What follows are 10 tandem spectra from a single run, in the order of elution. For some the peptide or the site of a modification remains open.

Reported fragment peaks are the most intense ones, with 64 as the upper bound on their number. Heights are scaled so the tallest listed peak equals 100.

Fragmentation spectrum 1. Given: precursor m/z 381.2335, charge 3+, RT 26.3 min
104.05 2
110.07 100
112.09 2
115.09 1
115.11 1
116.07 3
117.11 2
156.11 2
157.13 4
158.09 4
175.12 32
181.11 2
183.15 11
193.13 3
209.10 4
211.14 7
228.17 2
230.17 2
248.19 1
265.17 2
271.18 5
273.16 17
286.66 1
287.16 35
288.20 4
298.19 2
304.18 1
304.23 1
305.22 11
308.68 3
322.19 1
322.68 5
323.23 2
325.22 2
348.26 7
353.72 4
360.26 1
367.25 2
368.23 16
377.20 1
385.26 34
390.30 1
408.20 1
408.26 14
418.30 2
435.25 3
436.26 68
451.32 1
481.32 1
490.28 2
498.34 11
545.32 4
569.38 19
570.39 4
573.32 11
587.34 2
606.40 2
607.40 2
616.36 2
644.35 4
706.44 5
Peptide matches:
- [+304.2071]-MHAIPLR, confident
Monoisotopic mass: 1140.6762 Da
Matched intensity: 85%
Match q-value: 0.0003
Protein match: Guanine nucleotide-binding protein subunit beta-4 (Gnb4, P29387)
Stretches of unproven order: none
Assignments: immonium H = 110.07, b1+ = 436.26, b2++ = 287.16, y3+ = 385.26, y1+ = 175.12, y5+ = 569.38, y3-NH3+ = 368.23, a1+ = 408.26, y4+ = 498.34, int. IP-CO = 183.15, b2+ = 573.32, intact tag = 305.22, int. IP = 211.14, y2-NH3+ = 271.18, y6+ = 706.44, b3++ = 322.68, b3+ = 644.35, y1-NH3+ = 158.09, int. HA = 209.10, y2+ = 288.20, y6++ = 353.72, a2+ = 545.32, y3++ = 193.13, y3-H2O+ = 367.25, immonium M = 104.05, int. HA-CO = 181.11, a3+ = 616.36, immonium R-NH3 = 112.09, y4-NH3+ = 481.32, int. HAI = 322.19

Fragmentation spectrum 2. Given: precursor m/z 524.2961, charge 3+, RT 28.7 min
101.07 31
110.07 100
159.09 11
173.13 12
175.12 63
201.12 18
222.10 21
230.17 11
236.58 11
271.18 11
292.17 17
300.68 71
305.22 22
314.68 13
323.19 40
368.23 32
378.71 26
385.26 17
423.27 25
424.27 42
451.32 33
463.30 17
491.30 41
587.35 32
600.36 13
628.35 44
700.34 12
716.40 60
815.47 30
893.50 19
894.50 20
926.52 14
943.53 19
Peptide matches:
- [+304.2071]-WHQVETTPLR, confident
Monoisotopic mass: 1569.8588 Da
Matched intensity: 61%
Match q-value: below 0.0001
Stretches of unproven order: P8-L9
Assignments: immonium H = 110.07, y1+ = 175.12, y6+ = 716.40, b2+ = 628.35, b1+ = 491.30, y5+ = 587.35, y3-NH3+ = 368.23, immonium Q = 101.07, y7+ = 815.47, b3++ = 378.71, intact tag = 305.22, y8+ = 943.53, a1+ = 463.30, y3+ = 385.26, b2++ = 314.68, a2+ = 600.36, y2-NH3+ = 271.18, immonium W = 159.09

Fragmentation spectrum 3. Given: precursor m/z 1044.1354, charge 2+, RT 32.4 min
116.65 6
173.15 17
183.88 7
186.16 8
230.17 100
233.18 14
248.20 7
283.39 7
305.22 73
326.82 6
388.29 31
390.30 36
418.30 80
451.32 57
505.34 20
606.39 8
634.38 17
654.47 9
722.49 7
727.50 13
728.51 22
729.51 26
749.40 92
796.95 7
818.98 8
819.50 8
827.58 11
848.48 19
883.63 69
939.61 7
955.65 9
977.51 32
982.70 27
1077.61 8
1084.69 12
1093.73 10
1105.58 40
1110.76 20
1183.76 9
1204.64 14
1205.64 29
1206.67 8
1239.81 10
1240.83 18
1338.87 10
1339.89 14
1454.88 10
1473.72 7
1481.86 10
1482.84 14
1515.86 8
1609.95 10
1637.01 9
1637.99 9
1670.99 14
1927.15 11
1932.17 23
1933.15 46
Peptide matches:
- [+304.2071]-LSEDVEQVK[+304.2071]K[+304.2071], confident
Monoisotopic mass: 2086.2456 Da
Matched intensity: 53%
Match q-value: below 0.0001
Protein match: Syntaxin-1B (Stx1b, P61264)
Stretches of unproven order: none
Assignments: b4+ = 749.40, b1+ = 418.30, intact tag = 305.22, y2+ = 883.63, y1+ = 451.32, b7+ = 1105.58, a1+ = 390.30, b6+ = 977.51, y3+ = 982.70, y4+ = 1110.76, b2+ = 505.34, b5+ = 848.48, b3+ = 634.38, y6+ isotope = 1339.89, b8+ = 1204.64, y5+ = 1239.81, y6+ = 1338.87, y4-NH3+ = 1093.73, a3+ = 606.39, b9++ = 818.98

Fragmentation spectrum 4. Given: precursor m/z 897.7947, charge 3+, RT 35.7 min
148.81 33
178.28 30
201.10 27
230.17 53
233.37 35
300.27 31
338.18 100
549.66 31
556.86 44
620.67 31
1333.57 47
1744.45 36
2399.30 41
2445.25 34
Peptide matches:
- [+304.2071]-K[+304.2071]FVEVM[+15.9949]SEYNATQSDYR, tentative
Assignments: y2+ = 338.18, y11+ = 1333.57, b4++ = 556.86

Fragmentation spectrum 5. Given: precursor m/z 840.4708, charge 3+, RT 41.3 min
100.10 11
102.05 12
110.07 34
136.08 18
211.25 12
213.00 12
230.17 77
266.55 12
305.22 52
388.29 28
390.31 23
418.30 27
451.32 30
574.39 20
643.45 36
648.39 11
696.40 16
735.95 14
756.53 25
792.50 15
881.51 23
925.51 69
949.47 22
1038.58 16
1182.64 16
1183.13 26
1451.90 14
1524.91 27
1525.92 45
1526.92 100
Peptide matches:
- [+304.2071]-LTEEGDALK[+304.2071]EEMNK[+304.2071], fairly confident
Monoisotopic mass: 2518.3770 Da
Matched intensity: 22%
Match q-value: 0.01
Protein match: A-kinase anchor protein 12 (Akap12, Q9WTQ5)
Stretches of unproven order: T2-E3, E4-D6, A7-E11, M12-N13
Assignments: intact tag = 305.22, y1+ = 451.32, b1+ = 418.30, a1+ = 390.31, b6+ = 949.47, y3+ = 696.40, b3+ = 648.39

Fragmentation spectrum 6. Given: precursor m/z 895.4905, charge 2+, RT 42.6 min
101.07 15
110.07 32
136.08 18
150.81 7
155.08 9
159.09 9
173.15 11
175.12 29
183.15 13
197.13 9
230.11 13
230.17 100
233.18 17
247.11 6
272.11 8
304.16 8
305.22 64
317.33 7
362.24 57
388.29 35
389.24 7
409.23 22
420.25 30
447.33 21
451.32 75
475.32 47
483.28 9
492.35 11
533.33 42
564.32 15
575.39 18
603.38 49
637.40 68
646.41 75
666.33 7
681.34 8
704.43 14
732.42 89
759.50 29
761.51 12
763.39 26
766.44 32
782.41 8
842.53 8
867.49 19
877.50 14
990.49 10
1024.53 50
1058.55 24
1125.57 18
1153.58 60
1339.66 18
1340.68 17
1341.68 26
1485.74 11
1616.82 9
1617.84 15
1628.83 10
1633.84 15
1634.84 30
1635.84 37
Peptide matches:
- [+304.2071]-GLQEYEEWK[+304.2071], confident
Monoisotopic mass: 1788.9543 Da
Matched intensity: 46%
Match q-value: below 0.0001
Protein match: Nitric oxide synthase 1 (Nos1, Q9Z0J4)
Stretches of unproven order: Y5-E6
Assignments: b4+ = 732.42, y1+ = 451.32, y2+ = 637.40, intact tag = 305.22, b7+ = 1153.58, b1+ = 362.24, b6+ = 1024.53, b3+ = 603.38, b2+ = 475.32, y3+ = 766.44, y5+ = 1058.55, a2+ = 447.33, a3+ = 575.39, immonium Y = 136.08, b8+ = 1339.66, immonium Q = 101.07, a4+ = 704.43, immonium W = 159.09

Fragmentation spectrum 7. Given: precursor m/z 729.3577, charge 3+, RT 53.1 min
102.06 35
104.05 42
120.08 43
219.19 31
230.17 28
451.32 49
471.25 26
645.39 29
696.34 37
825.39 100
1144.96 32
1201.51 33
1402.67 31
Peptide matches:
- [+304.2071]-MEMEMEQVFEM[+15.9949]K[+304.2071], tentative
- [+304.2071]-MEMEM[+15.9949]EQVFEMK[+304.2071], doubtful
Protein match: Septin-7 (Septin7, O55131)
Assignments (best match): b4+ = 825.39, y1+ = 451.32, immonium F = 120.08, immonium M = 104.05, b3+ = 696.34, immonium E = 102.06

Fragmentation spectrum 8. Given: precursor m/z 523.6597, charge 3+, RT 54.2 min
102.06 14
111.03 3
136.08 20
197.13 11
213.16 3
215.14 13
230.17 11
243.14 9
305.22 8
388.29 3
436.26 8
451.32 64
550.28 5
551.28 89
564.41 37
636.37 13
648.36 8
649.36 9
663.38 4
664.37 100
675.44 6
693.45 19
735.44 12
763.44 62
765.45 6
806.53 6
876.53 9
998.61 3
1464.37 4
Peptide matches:
- [+304.2071]-MDLVLELK[+304.2071], confident
Monoisotopic mass: 1567.9504 Da
Matched intensity: 84%
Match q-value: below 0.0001
Protein match: Inositol 1,4,5-trisphosphate-gated calcium channel ITPR1 (Itpr1, P11881)
Stretches of unproven order: none
Assignments: b3+ = 664.37, b2+ = 551.28, y1+ = 451.32, b4+ = 763.44, y2+ = 564.41, y3+ = 693.45, immonium E = 102.06, int. LE-CO = 215.14, a3+ = 636.37, a4+ = 735.44, b5+ = 876.53, int. LE = 243.14, intact tag = 305.22, b1+ = 436.26, y4+ = 806.53, y3-H2O+ = 675.44, int. LV = 213.16

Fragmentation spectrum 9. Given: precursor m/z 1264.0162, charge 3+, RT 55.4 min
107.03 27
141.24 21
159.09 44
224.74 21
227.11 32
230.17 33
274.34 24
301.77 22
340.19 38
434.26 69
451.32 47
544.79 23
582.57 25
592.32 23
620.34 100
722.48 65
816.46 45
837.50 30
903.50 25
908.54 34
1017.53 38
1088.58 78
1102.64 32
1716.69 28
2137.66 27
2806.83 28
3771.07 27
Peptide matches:
- [+304.2071]-EWPVSGGAWNLGAQTYPEIIITGHADGTIK[+304.2071], fairly confident
Monoisotopic mass: 3789.0023 Da
Matched intensity: 61%
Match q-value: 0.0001
Protein match: Syntaxin-binding protein 5-like (Stxbp5l, Q5DQR4)
Stretches of unproven order: P3-V4, W9-H24, G27-I29
Assignments: b2+ = 620.34, b8+ = 1088.58, b1+ = 434.26, y4+ = 722.48, y1+ = 451.32, b4+ = 816.46, immonium W = 159.09, b7+ = 1017.53, int. PEI = 340.19, y6+ = 908.54, y5+ = 837.50, b5+ = 903.50

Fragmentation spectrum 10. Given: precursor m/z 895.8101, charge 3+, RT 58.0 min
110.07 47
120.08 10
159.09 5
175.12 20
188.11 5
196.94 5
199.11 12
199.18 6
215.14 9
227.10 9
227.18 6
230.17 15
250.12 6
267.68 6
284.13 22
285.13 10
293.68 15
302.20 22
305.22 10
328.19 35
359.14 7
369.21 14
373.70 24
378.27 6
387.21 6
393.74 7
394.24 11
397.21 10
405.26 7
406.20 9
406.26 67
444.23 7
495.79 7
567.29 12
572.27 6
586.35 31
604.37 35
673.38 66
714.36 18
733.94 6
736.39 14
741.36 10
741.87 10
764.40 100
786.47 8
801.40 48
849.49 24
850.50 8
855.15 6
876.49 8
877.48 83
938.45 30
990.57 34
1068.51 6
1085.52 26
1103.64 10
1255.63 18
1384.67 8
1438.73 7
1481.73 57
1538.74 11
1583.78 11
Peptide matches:
- [+304.2071]-TPTC[+57.0215]LLLTPEGIFHSFGYTAR, confident
Monoisotopic mass: 2684.3957 Da
Matched intensity: 68%
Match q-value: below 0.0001
Protein match: Heat shock 70 kDa protein 12B (Hspa12b, Q9CZJ2)
Stretches of unproven order: P2-T3, G11-I12, G17-A20
Assignments: b4+ = 764.40, b5+ = 877.48, b1+ = 406.26, y13+ = 1481.73, y7+ = 801.40, immonium H = 110.07, b3+ = 604.37, b6+ = 990.57, b3-H2O+ = 586.35, y8+ = 938.45, y9+ = 1085.52, a5+ = 849.49, int. PEG = 284.13, y1+ = 175.12, y6+ = 714.36, y11+ = 1255.63, int. PT = 199.11, y5+ = 567.29, immonium F = 120.08, intact tag = 305.22, int. FH = 285.13, b7+ = 1103.64, int. PEGI = 397.21, y13++ = 741.36, int. LT = 215.14, int. PE = 227.10, y12+ = 1384.67, int. PTC[+57.0215] = 359.14, int. LL = 227.18, int. C[+57.0215]LL = 387.21, a1+ = 378.27

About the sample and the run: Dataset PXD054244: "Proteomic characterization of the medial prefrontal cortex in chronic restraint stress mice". The sample originates from Mus musculus. Digestion of the proteins employed trypsin. MS/MS acquired on Orbitrap Fusion Lumos.